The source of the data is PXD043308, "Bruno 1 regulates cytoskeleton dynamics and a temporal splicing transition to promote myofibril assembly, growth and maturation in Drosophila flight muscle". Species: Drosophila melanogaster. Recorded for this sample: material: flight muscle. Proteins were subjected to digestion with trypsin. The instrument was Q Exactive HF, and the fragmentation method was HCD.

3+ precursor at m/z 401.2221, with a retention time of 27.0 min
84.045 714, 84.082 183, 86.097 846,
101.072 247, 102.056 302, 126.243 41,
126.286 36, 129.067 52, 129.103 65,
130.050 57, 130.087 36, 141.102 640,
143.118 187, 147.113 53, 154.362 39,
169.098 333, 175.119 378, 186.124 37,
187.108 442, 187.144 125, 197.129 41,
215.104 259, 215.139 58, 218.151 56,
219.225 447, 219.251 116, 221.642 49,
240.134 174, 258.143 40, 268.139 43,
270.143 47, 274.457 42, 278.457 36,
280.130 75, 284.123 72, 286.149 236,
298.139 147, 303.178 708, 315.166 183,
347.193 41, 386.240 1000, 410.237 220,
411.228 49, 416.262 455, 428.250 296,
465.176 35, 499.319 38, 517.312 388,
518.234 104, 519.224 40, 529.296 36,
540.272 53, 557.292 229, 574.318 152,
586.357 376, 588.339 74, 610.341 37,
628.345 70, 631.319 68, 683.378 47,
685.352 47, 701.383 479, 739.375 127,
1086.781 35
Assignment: K(cam)ELEQTIQR, 60%; or (cam)-KELEQTIQR, 30%
Measured neutral mass: 1200.644 Da
Fragment annotation, assuming the first: 175.119 [y1], 303.178 [y2], 416.262 [y3], 517.312 [y4], 315.166 [b2], 428.250 [b3], 557.292 [b4], 685.352 [b5], 286.149 [y2-17], 628.345 [y5-17], 298.139 [b2-17], 410.237 [b3-18], 411.228 [b3-17], 540.272 [b4-17], 270.143 [b4-18(2+)], 529.296 [a4], 84.045 [imm E-18], 86.097 [imm L/I], 101.072 [imm Q], 102.056 [imm E]